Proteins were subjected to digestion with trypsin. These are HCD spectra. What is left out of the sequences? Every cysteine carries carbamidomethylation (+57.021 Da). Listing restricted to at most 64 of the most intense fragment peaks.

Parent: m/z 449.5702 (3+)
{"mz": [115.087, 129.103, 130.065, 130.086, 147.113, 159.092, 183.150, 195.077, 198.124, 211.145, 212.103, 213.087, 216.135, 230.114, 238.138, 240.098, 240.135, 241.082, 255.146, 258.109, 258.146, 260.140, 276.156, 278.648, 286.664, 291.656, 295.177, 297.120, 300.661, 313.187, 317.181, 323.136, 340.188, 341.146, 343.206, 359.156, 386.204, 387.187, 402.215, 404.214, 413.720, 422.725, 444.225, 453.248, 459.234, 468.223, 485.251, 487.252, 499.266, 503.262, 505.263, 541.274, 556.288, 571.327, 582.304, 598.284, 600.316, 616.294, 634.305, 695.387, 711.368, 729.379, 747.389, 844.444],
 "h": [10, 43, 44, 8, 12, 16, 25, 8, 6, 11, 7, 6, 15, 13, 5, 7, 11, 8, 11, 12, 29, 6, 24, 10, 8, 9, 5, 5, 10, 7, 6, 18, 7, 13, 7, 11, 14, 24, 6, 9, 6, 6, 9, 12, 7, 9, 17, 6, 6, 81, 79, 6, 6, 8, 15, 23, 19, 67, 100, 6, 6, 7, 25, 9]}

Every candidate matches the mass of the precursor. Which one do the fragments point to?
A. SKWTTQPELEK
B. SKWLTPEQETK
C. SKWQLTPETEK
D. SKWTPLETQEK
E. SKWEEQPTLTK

Select D (SKWTPLETQEK). Matched b and y ions by option: 7 for A, 5 for B, 4 for C, 13 for D and 3 for E.

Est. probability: 0.99
Fragment ions: y1 = 147.113, y2 = 276.156, y3 = 404.214, y4 = 505.263, y5 = 634.305, y6 = 747.389, y7 = 844.444, y7 2+ = 422.725, b2 = 216.135, b3 = 402.215, b4 = 503.262, b5 = 600.316, b5 2+ = 300.661, y1-H2O = 129.103, y1-NH3 = 130.086, y2-H2O = 258.146, y3-H2O = 386.204, y3-NH3 = 387.187, y4-H2O = 487.252, y5-H2O = 616.294, y6-H2O = 729.379, y7-H2O 2+ = 413.720, b2-H2O = 198.124, b4-H2O = 485.251, b5-H2O = 582.304, b5-H2O 2+ = 291.656, b6-H2O = 695.387, internal PL-CO = 183.150, internal PL = 211.145, internal TQ-H2O = 212.103, internal TQ = 230.114, internal QE-H2O = 240.098, internal QE = 258.109, internal PLE = 340.188, internal ETQ-H2O = 341.146, internal ETQ = 359.156, immonium W = 159.092